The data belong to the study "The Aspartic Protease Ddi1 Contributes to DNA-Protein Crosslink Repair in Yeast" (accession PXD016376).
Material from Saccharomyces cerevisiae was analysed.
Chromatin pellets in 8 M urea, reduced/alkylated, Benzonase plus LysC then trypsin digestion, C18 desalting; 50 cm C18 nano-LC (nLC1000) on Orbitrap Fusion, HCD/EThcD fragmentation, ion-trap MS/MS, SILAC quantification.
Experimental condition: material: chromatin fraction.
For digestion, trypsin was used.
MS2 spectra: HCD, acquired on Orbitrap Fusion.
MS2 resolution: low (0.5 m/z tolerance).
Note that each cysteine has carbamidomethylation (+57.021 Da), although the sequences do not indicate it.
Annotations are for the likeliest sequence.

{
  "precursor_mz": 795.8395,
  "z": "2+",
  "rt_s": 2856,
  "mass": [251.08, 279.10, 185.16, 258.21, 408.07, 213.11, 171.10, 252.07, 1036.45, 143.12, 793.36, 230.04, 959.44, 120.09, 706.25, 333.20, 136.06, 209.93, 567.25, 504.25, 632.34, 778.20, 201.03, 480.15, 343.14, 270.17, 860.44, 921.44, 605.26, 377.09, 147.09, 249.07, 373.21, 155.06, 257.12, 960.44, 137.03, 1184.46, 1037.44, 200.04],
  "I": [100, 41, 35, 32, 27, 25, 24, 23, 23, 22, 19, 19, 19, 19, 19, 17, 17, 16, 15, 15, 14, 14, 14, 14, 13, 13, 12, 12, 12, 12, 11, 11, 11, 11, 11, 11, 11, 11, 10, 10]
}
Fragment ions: 120.09 = immonium F | 136.06 = immonium Y | 155.06 = y1 | 251.08 = a2 | 270.17 = y2 | 279.10 = b2 | 408.07 = b3 | 504.25 = y4 | 605.26 = y5 | 706.25 = y6 | 793.36 = y7 | 921.44 = y8 | 1036.45 = y9 | 1037.44 = y9 isotope
First choice: DYEFDQSTTSFDK(+8.01)
Certainty: almost certain
Modified residues: a heavy SILAC label on K13
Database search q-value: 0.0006
Protein: Medium-chain fatty acid ethyl ester synthase/esterase 2 (EHT1, P38295)
Position in protein: 115-127
Taxon: Saccharomyces cerevisiae
Measured neutral mass: 1589.664 Da
Residues the ladder does not order: D1-Y2, S10-F11